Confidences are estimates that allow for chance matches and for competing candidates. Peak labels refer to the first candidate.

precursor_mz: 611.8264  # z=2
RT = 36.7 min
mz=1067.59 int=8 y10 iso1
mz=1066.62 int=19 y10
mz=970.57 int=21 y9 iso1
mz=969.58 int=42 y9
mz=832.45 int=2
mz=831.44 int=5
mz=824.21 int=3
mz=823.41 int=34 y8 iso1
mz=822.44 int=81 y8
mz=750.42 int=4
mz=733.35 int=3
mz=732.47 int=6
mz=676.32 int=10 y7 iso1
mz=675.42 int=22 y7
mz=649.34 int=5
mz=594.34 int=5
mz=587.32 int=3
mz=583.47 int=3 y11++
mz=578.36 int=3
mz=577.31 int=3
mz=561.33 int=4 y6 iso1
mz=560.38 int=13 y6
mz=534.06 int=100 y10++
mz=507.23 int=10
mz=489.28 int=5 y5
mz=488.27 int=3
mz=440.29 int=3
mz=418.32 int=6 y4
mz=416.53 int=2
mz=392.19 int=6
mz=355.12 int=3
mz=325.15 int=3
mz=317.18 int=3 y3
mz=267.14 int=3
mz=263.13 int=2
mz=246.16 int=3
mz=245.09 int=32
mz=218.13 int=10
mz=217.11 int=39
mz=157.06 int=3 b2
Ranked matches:
* GVPFFDAATVAK [0.99]
Molecular formula: C58H87N13O16
Mass error: -0.9 ppm
Intensity explained: 70%
Backbone bonds with an ion: 9 of 11
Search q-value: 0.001
Observed mass: 1221.638 Da

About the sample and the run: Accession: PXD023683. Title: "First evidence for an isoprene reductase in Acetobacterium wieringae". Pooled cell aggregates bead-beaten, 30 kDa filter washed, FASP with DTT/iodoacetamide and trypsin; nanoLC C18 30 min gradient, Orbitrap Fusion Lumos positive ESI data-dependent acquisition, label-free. Sample details: organism: enrichment culture (Acetobacterium wieringae and Comamonas sp.); material: cells; medium: H2/bicarbonate minimal medium; treatment: isoprene; time: 10 days. The protease here was trypsin. Fragmentation was carried out by HCD, with Orbitrap Fusion Lumos as the instrument. Fragment m/z values are accurate only to about 0.5.